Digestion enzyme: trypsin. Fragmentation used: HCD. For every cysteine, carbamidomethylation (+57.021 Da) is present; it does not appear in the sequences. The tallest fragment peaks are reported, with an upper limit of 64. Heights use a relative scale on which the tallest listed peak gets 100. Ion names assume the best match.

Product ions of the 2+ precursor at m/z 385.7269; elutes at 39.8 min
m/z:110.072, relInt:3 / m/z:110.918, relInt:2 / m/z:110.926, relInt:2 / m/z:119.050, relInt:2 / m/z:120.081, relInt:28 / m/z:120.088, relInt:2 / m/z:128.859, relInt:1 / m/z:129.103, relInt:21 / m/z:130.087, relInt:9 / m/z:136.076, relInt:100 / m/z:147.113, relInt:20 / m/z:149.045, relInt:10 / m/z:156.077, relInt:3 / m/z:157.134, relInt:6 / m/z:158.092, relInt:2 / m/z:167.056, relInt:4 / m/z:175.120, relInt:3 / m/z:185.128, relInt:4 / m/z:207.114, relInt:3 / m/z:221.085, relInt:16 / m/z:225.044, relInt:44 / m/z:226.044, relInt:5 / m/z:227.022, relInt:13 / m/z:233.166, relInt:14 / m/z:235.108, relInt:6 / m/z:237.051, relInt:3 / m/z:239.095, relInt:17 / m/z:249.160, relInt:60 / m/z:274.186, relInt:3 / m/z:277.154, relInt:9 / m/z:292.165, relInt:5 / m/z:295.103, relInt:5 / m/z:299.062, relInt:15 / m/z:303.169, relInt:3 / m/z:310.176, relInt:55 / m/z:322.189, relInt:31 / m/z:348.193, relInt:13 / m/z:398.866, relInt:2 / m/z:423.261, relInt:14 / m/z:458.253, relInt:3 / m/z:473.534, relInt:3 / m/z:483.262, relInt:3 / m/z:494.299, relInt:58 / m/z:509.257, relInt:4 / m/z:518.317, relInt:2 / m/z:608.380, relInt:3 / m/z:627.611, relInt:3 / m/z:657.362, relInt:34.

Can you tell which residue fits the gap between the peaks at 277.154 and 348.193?
The step is 71.039; alanine (A) has residue mass 71.037 and matches it.

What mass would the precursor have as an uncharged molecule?
769.439 Da, calculated as (m/z − 1.00728) × 2.

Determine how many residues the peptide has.
6 residues.

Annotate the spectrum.
147.11 (y1) | 310.18 (y2) | 423.26 (y3) | 494.30 (y4) | 657.36 (y5) | 277.15 (b2) | 348.19 (b3) | 129.10 (y1-H2O) | 130.09 (y1-NH3) | 292.17 (y2-H2O) | 249.16 (a2) | 157.13 (int AL-CO) | 185.13 (int AL) | 207.11 (int YA-CO) | 235.11 (int YA) | 136.08 (immonium Y)

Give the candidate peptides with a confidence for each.
LYALYK
P(correct): 98%
Competing matches: none close